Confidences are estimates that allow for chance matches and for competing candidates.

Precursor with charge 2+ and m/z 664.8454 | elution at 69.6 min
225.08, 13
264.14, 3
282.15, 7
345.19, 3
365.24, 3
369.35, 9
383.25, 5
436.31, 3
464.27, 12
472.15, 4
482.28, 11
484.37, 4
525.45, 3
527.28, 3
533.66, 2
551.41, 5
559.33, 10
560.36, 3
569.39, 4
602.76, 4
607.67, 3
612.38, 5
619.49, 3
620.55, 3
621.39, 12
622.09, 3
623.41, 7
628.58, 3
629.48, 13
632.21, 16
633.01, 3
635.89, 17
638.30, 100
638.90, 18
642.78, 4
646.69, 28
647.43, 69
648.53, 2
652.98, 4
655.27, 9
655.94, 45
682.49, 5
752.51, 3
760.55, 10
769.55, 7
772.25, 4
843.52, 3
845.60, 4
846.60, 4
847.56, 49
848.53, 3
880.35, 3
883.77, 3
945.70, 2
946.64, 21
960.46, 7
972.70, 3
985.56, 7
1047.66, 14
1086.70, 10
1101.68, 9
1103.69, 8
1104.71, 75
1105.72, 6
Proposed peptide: SHGTVSIYDALR(+10.01)
Match probability: 0.50
Lower-ranked matches: SHGTVSIYDAIR(+10.01) 0.50
Leucine and isoleucine cannot be told apart here.
Identified fragments for the leading candidate:
225.08	b2
264.14	b3-H2O
282.15	b3
365.24	b4-H2O
369.35	y3
383.25	b4
464.27	b5-H2O
482.28	b5
484.37	y4
551.41	b6-H2O
569.39	b6
621.39	y11^2+
629.48	y5-H2O
647.43	y5
648.53	y5 13C
655.94	precursor-H2O^2+
682.49	b7
760.55	y6
845.60	b8
847.56	y7
848.53	y7 13C
946.64	y8
960.46	b9
1047.66	y9
1086.70	y10-H2O
1104.71	y10
1105.72	y10 13C

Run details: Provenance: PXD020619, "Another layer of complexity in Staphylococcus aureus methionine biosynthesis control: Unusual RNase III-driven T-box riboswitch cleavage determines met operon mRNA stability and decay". Origin (species): Staphylococcus aureus subsp. aureus str. Newman. Digestion was done with trypsin. Acquired with CID fragmentation. Fragment masses are of low resolution, good to about 0.5 m/z.